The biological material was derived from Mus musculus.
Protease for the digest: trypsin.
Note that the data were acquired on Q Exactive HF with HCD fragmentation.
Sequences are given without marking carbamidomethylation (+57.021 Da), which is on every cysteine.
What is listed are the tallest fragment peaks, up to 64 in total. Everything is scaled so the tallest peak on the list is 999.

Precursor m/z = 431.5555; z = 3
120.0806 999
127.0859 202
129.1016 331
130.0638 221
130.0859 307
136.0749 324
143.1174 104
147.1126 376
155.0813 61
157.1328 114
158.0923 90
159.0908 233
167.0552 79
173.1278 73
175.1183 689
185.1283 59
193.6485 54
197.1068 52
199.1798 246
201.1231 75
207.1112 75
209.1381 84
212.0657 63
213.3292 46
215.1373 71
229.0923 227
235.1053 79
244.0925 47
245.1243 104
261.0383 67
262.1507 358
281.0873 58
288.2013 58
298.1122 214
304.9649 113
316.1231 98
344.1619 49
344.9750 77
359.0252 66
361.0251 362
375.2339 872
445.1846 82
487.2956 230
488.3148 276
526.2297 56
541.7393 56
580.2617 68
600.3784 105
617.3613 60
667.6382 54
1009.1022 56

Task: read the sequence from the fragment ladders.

The precursor at m/z 431.5555 with charge 3+ has a neutral mass of 1291.645 Da.

y series from the C-terminal end, starting value H2O + H+ (19.018):
y1 175.1183: +156.1005 = R
y2 262.1507: +87.0324 = S
y3 375.2339: +113.0832 = L/I
y4 488.3148: +113.0809 = L/I
y5 617.3613: +129.0465 = E
From the final y ion to the full peptide (MH+): 675.29 = residues left unassigned

b ladder, starting at 1.007 for a proton, read from the N-terminus:
b2 229.0923: +228.0850 = a mass that would fit M + P, or N + N
b3 316.1231: +87.0308 = S

Joining the ladders at b 316.1231 and y 617.3613: 360.17 = residues left unassigned

Sequence with mass gaps: <gap 228.0850>S<gap 360.17>ELLSR. L = Leu or Ile.

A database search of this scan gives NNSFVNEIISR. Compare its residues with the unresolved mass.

NN accounts for the 228.0850 gap (calc. 228.086).
FVN accounts for the 360.17 gap (calc. 360.180).
Calculated mass 1291.652 Da; observed 1291.645 Da.

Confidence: secure, 99%
Peak identities: 175.1183 y1 | 262.1507 y2 | 375.2339 y3 | 488.3148 y4 | 617.3613 y5 | 229.0923 b2 | 316.1231 b3 | 158.0923 y1-NH3 | 245.1243 y2-NH3 | 212.0657 b2-NH3 | 298.1122 b3-H2O | 445.1846 b4-H2O | 173.1278 int IS-CO | 201.1231 int IS | 207.1112 int SF-CO | 235.1053 int SF | 244.0925 int NE | 120.0806 imm F